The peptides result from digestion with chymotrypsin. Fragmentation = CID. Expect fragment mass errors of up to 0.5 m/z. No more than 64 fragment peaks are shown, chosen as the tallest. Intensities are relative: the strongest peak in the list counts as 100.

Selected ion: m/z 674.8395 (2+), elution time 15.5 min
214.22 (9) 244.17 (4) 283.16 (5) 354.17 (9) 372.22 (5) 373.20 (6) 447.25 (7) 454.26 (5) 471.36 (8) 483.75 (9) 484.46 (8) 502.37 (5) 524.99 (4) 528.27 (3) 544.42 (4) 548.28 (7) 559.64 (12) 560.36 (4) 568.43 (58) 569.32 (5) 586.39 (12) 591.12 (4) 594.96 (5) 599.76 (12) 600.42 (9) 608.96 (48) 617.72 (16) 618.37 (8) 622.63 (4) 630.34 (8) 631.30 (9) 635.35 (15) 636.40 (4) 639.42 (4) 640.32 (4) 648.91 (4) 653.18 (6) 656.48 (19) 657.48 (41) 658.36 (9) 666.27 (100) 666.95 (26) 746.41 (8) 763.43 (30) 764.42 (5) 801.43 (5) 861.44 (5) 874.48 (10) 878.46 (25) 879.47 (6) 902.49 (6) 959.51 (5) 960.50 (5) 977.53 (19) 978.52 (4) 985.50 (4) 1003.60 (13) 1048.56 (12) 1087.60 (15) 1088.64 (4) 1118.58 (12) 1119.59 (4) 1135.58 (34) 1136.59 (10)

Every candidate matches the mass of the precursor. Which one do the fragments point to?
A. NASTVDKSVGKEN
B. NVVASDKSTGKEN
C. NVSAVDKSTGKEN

The answer is C.

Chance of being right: 99%
Explained peaks: y4 = 447.25; y5 = 548.28; y6 = 635.35; y7 = 763.43; y8 = 878.46; y9 = 977.53; y10 = 1048.56; y10^2 = 524.99; y11 = 1135.58; y11^2 = 568.43; y12^2 = 617.72; b2 = 214.22; b5 = 471.36; b6 = 586.39; b8 = 801.43; b9 = 902.49; b11 = 1087.60; y2-H2O = 244.17; y7-NH3 = 746.41; y8-NH3 = 861.44; y9-NH3 = 960.50; y11-NH3 = 1118.58; b3-H2O = 283.16; b4-H2O = 354.17; b5-NH3 = 454.26; a9 = 874.48; b12^2 or y12-H2O^2 = 608.96; precursor-H2O^2 = 666.27; y6+i = 636.40; y7+i = 764.42; y8+i = 879.47; y9+i = 978.52; b11+i = 1088.64; y11-NH3+i = 1119.59; y11+i = 1136.59